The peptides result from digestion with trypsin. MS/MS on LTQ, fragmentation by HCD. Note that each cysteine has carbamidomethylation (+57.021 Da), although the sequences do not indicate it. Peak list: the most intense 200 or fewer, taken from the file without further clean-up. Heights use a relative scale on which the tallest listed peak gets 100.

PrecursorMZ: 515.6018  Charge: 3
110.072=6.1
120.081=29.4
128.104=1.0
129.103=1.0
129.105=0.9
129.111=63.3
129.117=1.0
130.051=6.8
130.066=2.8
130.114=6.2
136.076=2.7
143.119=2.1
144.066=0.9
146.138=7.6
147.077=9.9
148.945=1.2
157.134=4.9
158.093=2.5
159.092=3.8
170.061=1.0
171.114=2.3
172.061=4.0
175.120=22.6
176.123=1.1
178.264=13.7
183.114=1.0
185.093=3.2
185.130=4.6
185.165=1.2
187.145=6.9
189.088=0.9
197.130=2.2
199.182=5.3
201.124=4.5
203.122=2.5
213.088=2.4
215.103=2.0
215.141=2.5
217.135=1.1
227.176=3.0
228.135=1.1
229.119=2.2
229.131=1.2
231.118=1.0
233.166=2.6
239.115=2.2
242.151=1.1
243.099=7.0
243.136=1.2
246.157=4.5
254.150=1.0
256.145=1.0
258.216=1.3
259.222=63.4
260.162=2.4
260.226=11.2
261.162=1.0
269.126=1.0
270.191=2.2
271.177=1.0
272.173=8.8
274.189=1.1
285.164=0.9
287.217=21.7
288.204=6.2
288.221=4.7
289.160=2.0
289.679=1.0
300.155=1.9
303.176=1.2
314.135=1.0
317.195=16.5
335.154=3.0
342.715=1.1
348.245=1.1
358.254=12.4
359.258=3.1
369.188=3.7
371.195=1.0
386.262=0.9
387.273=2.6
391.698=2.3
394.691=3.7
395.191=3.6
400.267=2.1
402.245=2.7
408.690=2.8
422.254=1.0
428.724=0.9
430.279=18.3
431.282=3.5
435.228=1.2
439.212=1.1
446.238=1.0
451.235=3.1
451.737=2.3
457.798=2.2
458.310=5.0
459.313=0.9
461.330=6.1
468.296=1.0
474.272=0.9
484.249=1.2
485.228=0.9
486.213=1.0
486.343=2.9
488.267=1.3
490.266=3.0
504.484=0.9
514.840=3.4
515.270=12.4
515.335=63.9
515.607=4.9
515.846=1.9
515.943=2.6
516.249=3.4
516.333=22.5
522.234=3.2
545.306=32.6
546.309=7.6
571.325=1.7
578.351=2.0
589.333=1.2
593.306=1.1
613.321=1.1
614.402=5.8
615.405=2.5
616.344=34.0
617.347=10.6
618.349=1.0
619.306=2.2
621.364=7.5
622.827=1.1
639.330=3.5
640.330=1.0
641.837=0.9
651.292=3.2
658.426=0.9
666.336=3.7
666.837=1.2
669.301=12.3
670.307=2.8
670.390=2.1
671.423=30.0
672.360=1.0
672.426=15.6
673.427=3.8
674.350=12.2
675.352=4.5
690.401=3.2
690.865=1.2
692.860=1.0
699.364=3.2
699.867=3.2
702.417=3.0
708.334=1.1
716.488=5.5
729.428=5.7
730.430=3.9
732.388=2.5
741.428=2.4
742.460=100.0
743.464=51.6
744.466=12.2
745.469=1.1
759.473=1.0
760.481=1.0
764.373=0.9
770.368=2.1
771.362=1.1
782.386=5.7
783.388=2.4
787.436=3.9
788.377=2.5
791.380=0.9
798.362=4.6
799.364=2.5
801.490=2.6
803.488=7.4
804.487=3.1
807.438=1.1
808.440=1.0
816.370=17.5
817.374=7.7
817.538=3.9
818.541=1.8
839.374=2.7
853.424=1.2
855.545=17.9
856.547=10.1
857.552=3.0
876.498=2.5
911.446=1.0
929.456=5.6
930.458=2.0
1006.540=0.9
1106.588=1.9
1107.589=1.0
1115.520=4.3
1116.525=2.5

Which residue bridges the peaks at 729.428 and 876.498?
Taking the difference yields 147.070, in agreement with phenylalanine (F), residue mass 147.068.

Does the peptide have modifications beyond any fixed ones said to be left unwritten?
No modification to report.

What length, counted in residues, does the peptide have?
The peptide is 14 residues long.

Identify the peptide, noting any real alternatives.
{"FPGHTEFLADLAAR": "99%"}

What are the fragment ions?
175.120 [y_1]; 246.157 [y_2]; 317.195 [y_3]; 430.279 [y_4]; 545.306 [y_5]; 616.344 [y_6]; 729.428 [y_7]; 876.498 [y_8]; 1106.588 [y_10]; 699.364 [y_13++]; 439.212 [b_4]; 669.301 [b_6]; 335.154 [b_6++]; 816.370 [b_7]; 408.690 [b_7++]; 929.456 [b_8]; 1115.520 [b_10]; 158.093 [y_1-NH3]; 229.131 [y_2-NH3]; 613.321 [y_11-H2O++]; 641.837 [y_12-H2O++]; 651.292 [b_6-H2O]; 798.362 [b_7-H2O]; 911.446 [b_8-H2O]; 217.135 [a_2]; 788.377 [a_7]; 300.155 [internal LAD]; 371.195 [internal ADLA]; 522.234 [internal PGHTE]; 110.072 [immonium H]; 120.081 [immonium F]; 176.123 [y_1 13C]; 431.282 [y_4 13C]; 546.309 [y_5 13C]; 617.347 [y_6 13C]; 618.349 [y_6 13C2]; 670.307 [b_6 13C]; 699.867 [y_13++ 13C]; 730.430 [y_7 13C]; 799.364 [b_7-H2O 13C]; 817.374 [b_7 13C]; 930.458 [b_8 13C]; 1107.589 [y_10 13C]; 1116.525 [b_10 13C]

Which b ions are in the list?
b4, b6, b7, b8 and b10.